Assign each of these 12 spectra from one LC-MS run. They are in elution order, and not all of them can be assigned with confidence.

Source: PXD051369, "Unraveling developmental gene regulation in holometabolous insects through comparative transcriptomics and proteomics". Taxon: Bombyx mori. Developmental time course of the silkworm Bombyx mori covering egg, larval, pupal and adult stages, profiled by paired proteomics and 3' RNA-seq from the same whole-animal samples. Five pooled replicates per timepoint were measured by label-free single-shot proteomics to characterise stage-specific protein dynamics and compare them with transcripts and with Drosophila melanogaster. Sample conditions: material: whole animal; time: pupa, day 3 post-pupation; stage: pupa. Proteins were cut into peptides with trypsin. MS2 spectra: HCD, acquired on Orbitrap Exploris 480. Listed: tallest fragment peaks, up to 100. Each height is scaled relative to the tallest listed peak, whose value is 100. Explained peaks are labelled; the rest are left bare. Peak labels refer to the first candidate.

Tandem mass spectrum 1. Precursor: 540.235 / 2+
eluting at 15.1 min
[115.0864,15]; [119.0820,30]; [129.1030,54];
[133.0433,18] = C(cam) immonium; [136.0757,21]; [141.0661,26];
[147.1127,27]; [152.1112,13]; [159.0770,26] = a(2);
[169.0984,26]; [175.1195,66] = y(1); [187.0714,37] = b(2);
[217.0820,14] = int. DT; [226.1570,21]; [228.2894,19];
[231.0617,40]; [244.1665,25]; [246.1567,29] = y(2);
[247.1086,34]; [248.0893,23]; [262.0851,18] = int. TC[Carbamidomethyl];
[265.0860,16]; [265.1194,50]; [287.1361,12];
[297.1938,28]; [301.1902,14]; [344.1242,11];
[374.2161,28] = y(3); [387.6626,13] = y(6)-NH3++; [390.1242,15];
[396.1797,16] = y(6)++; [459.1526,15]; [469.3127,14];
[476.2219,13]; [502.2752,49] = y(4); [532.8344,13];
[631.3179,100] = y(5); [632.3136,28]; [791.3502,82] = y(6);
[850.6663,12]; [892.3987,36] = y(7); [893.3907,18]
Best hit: ADTC[Carbamidomethyl]EQQAR selected as M+1 - 99%
Matched intensity: 46%; Species: Bombyx mori; Residues the ladder does not order: A1-D2

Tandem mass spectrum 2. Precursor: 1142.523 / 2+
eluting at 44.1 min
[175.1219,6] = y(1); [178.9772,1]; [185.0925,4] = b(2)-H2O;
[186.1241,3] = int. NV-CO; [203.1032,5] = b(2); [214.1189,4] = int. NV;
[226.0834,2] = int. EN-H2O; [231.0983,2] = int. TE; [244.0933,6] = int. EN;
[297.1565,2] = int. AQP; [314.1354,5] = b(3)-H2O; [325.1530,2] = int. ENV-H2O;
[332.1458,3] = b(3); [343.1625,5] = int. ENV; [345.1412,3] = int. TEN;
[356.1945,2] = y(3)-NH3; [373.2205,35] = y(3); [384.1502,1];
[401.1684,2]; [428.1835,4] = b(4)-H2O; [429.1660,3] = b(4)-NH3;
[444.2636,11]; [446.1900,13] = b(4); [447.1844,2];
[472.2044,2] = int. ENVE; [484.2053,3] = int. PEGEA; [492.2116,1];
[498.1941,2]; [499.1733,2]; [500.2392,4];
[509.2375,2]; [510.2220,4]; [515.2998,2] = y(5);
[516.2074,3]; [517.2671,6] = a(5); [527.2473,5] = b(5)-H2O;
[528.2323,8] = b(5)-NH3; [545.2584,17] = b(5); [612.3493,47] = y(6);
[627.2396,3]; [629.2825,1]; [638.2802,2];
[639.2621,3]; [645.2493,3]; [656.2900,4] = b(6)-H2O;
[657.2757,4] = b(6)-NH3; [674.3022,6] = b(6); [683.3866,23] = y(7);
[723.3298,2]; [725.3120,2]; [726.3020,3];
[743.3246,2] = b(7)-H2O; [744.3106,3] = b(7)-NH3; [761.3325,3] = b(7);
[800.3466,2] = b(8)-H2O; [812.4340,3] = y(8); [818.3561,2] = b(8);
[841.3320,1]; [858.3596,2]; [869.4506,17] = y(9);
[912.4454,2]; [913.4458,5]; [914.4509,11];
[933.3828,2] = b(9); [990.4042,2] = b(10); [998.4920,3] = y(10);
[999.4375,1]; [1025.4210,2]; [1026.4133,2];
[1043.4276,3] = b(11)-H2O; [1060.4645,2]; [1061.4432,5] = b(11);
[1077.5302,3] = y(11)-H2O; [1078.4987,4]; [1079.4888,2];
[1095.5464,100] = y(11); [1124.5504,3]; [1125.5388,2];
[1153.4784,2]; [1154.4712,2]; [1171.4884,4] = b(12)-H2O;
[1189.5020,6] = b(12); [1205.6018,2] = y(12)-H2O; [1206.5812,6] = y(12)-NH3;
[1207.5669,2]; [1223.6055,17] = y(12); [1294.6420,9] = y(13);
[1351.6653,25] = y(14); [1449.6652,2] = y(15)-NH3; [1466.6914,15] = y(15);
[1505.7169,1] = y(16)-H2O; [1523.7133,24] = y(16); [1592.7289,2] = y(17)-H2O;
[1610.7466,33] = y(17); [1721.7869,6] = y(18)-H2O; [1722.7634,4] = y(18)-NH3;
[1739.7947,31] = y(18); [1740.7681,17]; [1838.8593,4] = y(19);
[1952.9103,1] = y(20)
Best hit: TTENVESGN[Deamidated]GAQPEGEAPAAPTR - 99%
Matched intensity: 83%; Species: Bombyx mori; Residues the ladder does not order: P21-T22

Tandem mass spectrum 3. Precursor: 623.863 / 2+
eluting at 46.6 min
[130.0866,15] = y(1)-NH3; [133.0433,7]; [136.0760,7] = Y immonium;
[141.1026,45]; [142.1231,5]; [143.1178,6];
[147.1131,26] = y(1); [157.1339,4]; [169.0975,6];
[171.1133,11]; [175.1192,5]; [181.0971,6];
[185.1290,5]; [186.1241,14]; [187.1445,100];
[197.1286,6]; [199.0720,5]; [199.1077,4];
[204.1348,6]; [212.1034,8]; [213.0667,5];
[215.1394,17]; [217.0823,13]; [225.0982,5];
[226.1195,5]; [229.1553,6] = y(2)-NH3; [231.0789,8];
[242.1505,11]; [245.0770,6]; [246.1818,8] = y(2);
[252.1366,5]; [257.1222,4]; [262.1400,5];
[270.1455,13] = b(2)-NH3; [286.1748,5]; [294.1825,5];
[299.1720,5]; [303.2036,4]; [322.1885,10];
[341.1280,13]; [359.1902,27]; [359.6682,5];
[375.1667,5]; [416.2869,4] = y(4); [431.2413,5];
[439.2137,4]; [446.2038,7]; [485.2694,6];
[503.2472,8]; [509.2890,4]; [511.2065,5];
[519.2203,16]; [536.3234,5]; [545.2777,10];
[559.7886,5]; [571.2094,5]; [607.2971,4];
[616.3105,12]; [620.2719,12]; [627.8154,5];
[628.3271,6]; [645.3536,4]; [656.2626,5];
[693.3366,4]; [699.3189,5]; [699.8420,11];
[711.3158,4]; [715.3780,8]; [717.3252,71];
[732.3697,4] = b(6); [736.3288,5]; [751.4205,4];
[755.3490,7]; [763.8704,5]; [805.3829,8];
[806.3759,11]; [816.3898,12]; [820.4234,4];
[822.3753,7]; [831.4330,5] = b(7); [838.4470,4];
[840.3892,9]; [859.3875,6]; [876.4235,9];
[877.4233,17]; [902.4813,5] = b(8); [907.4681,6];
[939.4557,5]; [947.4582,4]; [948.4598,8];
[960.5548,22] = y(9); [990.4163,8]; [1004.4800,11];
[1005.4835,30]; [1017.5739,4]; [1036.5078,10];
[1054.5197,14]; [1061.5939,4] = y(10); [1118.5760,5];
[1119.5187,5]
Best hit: K[Carbamidomethyl]TPNYAVAVVK - 35%; else [Carbamidomethyl]-KTPNYAVAVVK - 5%; else anything else - 60%

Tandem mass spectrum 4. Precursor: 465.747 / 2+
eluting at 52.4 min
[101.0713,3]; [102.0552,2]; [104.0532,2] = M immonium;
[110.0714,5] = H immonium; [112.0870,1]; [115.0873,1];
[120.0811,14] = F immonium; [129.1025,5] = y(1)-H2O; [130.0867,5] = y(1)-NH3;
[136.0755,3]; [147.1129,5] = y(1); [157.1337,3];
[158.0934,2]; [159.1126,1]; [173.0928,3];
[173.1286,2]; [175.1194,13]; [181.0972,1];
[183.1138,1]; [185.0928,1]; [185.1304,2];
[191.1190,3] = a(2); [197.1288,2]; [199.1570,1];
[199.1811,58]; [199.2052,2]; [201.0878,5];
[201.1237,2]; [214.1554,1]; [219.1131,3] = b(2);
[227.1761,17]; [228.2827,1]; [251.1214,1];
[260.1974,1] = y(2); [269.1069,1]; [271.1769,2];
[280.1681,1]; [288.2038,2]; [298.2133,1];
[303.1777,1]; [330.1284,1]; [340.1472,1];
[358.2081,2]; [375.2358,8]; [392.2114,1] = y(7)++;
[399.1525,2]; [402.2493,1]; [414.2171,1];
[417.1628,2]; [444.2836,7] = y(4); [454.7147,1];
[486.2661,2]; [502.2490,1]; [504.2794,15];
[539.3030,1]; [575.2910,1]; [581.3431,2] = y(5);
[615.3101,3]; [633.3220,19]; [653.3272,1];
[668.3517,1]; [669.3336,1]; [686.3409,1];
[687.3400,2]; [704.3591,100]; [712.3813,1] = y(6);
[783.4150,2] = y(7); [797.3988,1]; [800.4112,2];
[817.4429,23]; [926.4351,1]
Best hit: FAMHPSLK - 90%
Matched intensity: 14%; Residues the ladder does not order: P5-S6

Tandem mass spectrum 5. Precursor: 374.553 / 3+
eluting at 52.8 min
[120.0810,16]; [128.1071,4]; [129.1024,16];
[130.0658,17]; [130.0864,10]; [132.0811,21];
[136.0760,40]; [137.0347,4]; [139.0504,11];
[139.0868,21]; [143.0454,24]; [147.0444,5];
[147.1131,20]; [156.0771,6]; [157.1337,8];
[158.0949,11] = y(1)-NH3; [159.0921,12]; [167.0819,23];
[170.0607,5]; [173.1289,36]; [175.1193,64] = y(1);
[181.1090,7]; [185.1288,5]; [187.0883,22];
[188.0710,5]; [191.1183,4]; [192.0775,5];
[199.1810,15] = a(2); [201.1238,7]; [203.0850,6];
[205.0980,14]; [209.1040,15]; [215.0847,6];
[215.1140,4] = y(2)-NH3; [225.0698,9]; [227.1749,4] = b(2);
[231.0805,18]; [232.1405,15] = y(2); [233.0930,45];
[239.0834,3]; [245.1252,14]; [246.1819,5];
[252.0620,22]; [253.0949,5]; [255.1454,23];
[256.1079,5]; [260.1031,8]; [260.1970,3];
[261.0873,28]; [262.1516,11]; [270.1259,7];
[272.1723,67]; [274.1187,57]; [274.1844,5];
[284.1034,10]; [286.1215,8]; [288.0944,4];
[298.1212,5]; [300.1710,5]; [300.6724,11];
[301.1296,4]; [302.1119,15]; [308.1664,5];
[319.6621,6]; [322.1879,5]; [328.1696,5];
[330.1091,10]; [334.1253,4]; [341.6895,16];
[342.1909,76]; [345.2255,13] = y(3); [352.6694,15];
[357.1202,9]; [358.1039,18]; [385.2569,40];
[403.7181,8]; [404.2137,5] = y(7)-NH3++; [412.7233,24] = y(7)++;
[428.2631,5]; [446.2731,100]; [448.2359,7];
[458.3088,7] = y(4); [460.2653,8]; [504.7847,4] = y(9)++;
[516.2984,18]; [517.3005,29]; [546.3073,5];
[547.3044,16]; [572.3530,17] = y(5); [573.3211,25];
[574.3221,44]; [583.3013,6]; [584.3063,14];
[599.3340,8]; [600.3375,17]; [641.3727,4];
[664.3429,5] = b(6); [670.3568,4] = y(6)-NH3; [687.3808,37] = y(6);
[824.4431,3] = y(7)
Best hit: ILAHN[Deamidated]NLIGR - 98%
Matched intensity: 15%; Residues the ladder does not order: none

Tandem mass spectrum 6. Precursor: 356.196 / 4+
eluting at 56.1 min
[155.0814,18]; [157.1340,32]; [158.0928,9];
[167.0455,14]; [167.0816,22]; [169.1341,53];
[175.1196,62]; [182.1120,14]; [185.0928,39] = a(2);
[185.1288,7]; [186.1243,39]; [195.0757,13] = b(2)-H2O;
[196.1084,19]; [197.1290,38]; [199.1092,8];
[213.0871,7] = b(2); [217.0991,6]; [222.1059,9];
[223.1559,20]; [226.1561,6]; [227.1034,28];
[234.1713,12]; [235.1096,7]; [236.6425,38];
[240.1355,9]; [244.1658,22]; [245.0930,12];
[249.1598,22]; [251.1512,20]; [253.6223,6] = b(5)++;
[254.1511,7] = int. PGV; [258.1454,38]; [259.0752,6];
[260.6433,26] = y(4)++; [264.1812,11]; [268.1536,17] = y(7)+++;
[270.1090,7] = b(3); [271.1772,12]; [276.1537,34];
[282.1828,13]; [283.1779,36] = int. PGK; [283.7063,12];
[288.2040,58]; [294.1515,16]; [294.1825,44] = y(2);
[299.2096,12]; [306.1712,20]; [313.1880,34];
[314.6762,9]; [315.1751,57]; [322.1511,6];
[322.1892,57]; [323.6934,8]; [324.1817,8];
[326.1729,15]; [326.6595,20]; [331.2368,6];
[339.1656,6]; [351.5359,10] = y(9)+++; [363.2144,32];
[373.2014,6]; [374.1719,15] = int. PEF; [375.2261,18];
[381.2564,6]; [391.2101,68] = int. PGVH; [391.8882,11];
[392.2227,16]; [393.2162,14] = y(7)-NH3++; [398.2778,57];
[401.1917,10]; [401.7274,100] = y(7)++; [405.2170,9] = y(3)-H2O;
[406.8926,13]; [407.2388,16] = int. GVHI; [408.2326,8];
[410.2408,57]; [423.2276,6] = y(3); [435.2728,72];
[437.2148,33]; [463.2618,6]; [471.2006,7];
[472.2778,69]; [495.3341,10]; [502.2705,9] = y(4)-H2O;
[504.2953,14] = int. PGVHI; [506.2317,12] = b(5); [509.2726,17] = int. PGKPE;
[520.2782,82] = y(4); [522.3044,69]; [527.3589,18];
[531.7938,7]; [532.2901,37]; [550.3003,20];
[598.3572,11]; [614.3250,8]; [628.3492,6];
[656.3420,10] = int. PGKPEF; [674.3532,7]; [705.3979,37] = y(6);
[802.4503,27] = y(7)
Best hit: DPGVHIPGKPEFK selected as M+1 - 99%
Matched intensity: 29%; Residues the ladder does not order: D1-P2, G8-K9, F12-K13

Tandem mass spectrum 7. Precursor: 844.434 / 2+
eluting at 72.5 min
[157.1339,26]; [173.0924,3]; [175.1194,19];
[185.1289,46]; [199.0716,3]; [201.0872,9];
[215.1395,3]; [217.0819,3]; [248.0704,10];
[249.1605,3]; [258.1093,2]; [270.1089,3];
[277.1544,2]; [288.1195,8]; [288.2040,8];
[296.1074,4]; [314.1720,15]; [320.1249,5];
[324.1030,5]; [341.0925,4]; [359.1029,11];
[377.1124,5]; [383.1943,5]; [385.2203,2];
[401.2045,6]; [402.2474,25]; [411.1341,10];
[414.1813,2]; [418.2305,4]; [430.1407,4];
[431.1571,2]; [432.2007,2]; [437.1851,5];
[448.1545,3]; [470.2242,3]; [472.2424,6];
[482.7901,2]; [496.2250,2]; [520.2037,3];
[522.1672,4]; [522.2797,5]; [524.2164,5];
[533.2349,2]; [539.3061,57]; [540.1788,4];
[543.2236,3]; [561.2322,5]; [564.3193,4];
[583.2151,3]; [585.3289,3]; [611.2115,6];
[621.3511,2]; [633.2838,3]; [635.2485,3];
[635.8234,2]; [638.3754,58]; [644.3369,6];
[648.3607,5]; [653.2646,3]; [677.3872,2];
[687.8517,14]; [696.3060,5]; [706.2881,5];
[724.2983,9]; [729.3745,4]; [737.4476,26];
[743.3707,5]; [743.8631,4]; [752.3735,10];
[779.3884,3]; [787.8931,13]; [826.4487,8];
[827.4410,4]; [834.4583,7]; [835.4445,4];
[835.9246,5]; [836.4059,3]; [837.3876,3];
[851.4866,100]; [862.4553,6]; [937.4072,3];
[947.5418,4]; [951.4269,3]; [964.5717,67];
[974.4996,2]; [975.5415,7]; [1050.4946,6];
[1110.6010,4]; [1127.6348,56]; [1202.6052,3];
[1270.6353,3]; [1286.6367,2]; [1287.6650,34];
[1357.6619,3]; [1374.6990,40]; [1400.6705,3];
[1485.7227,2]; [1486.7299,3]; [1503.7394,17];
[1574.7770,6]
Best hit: not identified

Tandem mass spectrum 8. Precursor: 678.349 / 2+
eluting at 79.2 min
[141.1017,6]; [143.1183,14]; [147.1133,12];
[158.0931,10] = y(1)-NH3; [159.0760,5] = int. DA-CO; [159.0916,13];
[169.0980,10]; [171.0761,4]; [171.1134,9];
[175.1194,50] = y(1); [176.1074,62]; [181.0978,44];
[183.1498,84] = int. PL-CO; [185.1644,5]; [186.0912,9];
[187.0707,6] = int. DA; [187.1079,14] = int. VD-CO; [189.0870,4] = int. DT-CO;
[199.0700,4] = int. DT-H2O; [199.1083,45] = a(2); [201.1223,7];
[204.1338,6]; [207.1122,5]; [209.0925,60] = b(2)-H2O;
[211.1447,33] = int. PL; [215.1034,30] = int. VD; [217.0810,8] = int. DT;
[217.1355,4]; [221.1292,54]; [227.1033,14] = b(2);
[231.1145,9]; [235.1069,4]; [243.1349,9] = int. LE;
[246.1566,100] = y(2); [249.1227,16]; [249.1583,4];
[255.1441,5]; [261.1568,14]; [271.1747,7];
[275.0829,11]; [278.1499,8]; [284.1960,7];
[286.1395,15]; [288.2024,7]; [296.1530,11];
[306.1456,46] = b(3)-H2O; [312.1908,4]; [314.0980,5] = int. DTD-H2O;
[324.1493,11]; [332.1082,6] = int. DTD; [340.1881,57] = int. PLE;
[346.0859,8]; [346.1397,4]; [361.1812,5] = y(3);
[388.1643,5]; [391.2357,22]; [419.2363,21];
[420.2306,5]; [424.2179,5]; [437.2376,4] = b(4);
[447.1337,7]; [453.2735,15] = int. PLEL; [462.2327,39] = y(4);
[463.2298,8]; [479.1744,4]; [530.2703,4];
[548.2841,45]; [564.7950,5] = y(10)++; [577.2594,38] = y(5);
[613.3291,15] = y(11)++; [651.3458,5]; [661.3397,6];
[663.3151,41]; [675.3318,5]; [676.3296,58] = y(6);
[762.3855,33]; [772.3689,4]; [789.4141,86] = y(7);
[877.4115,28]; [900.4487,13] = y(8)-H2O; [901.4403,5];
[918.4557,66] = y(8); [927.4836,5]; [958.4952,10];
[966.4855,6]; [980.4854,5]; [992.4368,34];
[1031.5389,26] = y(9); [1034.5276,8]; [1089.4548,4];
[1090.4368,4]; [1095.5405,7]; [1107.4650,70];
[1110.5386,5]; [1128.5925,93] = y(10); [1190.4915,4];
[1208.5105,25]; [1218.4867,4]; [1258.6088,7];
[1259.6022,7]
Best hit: EPPLELVDTDAR selected as M+1 - 99%
Matched intensity: 55%; Species: Bombyx mori; Residues the ladder does not order: none

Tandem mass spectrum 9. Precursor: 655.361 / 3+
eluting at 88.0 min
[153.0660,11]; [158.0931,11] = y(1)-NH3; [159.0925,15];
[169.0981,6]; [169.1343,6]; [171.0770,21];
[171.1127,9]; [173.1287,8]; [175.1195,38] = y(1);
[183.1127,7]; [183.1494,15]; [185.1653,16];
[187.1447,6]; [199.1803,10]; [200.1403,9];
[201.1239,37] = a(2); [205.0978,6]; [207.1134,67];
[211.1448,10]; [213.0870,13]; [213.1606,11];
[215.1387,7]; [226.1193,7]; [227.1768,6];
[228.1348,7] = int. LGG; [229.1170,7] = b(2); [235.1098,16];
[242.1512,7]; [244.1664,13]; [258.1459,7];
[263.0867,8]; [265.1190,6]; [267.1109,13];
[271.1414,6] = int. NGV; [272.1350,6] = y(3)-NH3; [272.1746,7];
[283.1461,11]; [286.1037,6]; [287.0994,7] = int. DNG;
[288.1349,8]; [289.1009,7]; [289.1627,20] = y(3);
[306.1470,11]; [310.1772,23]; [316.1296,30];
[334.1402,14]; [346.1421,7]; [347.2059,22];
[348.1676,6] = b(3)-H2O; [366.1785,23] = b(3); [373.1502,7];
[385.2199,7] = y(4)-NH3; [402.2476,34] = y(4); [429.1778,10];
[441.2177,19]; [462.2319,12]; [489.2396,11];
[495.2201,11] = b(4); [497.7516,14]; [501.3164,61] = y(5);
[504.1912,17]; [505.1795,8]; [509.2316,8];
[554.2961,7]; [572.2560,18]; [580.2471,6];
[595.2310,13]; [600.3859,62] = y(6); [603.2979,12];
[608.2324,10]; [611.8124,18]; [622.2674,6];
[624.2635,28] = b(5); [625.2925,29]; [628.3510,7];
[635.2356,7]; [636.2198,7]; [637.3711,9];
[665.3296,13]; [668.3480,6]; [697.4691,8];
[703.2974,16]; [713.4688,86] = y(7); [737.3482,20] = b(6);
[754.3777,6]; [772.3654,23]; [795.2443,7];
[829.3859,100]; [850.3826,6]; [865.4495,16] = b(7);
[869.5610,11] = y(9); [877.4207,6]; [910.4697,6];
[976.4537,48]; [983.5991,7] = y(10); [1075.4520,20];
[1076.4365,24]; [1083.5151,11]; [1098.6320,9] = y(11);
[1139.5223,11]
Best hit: DIHEEIKDNGVLVVLGGR selected as M+1 - 99%
Matched intensity: 33%; Species: Bombyx mori; Residues the ladder does not order: D1-I2, G10-V11

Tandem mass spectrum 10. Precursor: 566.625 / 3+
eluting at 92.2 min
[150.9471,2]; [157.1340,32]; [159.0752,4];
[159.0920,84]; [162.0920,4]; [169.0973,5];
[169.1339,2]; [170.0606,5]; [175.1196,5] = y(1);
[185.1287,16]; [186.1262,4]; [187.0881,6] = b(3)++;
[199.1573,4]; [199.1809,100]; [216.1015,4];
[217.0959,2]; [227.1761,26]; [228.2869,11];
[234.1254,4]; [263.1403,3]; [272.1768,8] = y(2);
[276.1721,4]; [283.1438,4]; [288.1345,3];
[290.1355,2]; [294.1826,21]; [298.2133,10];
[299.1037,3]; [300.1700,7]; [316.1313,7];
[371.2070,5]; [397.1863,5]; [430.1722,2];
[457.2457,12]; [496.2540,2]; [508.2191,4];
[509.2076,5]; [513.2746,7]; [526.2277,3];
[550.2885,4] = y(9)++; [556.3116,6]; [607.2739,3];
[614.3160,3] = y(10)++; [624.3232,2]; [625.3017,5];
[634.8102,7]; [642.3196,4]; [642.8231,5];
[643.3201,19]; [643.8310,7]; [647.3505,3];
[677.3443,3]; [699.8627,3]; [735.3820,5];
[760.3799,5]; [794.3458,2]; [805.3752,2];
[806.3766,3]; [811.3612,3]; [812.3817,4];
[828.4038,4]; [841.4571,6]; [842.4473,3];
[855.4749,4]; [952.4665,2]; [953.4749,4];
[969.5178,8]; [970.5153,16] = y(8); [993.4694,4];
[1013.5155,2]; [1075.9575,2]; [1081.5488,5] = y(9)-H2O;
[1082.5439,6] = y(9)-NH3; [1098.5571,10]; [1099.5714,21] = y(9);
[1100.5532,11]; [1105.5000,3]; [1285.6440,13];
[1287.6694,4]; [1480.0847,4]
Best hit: EDKPQEQAKEIEPR selected as M+1 - 30%; else anything else - 70%

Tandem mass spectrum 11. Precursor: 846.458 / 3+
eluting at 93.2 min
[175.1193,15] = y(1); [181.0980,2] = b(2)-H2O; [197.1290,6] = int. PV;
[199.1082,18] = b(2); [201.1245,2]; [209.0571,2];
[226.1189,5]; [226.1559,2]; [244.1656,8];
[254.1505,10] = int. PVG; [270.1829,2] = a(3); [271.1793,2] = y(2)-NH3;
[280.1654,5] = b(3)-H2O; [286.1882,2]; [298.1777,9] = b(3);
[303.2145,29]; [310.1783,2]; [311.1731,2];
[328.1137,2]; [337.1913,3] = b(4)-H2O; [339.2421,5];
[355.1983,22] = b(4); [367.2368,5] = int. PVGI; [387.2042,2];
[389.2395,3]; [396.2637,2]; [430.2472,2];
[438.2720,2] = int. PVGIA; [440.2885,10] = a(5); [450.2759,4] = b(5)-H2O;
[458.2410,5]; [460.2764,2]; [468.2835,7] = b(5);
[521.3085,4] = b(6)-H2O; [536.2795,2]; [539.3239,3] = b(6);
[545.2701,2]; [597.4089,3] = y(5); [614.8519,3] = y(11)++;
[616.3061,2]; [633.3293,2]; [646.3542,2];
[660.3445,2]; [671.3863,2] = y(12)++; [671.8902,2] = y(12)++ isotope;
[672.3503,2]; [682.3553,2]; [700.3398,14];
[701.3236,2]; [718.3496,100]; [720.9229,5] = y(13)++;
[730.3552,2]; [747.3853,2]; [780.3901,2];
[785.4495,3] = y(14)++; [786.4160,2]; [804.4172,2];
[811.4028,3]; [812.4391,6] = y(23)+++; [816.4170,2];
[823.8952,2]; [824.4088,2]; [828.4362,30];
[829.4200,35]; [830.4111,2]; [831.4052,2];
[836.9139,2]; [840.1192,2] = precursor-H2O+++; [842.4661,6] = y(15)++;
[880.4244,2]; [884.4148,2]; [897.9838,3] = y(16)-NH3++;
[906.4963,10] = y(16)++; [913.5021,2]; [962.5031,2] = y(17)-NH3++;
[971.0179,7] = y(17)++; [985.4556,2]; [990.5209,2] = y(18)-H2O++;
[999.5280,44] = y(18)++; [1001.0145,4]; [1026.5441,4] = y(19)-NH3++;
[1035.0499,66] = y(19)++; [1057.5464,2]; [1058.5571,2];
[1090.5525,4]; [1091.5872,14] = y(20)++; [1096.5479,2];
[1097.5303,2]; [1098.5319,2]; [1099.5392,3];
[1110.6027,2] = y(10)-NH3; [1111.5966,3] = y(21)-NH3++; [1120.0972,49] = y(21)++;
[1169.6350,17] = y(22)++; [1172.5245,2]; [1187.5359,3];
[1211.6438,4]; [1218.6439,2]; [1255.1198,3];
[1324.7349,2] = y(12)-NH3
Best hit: TPVGIAGEQNEVITGEMGRPLVLR selected as M+1 - 99%
Matched intensity: 53%; Residues the ladder does not order: T14-R19, P20-L23

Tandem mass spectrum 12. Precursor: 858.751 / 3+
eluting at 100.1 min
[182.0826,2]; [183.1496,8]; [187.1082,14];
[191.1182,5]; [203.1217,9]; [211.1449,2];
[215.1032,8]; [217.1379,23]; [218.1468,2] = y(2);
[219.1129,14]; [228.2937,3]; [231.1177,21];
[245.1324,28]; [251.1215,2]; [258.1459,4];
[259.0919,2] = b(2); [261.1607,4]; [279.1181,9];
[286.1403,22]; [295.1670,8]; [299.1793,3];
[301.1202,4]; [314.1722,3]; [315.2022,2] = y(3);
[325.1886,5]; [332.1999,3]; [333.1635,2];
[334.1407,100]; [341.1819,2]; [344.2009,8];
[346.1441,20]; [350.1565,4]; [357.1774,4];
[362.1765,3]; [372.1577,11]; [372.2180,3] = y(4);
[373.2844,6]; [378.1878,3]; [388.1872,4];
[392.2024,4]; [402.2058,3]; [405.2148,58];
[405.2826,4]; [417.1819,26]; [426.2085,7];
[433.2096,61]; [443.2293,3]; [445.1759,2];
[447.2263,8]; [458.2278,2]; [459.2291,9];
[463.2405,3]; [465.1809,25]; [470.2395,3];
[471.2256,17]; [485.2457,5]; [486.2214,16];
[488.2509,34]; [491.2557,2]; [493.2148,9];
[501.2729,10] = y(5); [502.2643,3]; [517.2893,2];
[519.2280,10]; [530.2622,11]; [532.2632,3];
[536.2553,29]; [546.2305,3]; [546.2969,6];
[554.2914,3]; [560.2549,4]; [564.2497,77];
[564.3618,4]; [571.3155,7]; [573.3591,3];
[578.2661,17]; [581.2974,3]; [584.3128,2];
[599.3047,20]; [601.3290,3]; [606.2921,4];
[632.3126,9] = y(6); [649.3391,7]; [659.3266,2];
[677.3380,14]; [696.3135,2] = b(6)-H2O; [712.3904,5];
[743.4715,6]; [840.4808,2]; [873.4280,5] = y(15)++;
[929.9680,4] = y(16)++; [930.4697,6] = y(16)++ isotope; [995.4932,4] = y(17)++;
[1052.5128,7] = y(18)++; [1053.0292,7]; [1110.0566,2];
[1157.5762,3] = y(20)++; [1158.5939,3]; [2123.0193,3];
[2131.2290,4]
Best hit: EEPINMILDTEQREELMEGPAK selected as M+2 - 90%
Matched intensity: 6%; Species: Bombyx mori; Residues the ladder does not order: P3-I4, L8-L16, A21-K22